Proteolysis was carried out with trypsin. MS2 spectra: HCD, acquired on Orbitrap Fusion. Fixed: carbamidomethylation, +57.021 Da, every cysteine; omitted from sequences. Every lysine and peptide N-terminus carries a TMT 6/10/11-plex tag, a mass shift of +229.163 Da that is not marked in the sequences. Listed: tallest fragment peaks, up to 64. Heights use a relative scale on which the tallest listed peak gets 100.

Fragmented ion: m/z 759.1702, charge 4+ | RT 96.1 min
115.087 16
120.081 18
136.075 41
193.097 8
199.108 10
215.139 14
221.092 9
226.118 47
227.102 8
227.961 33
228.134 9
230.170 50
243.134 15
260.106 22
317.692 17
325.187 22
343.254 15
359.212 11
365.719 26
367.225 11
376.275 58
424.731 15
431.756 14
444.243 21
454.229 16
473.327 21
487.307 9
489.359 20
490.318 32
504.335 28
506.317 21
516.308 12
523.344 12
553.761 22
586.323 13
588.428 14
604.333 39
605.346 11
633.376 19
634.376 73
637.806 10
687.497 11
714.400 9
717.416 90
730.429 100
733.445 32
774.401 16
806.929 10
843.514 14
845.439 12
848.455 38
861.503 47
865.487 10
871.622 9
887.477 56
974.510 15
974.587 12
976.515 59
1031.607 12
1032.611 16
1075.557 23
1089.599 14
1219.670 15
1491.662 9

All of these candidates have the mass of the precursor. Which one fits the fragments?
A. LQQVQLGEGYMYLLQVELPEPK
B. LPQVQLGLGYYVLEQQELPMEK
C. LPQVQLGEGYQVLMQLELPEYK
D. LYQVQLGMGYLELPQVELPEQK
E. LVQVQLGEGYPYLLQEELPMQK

Pick D, LYQVQLGMGYLELPQVELPEQK. Looking at matched b and y ions, we get 3 for A, 2 for B, 2 for C, 14 for D and 3 for E.

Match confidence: 99%
Fragment ions: 136.075 Y immonium, 230.170 cleaved tag, 325.187 int PQV, 343.254 b1, 365.719 y4(2+), 376.275 y1, 454.229 int PQVE, 487.307 y2-NH3, 504.335 y2, 506.317 b2, 633.376 y3, 634.376 b3, 730.429 y4, 733.445 b4, 843.514 y5, 861.503 b5, 974.587 b6, 1031.607 b7, 1219.670 b9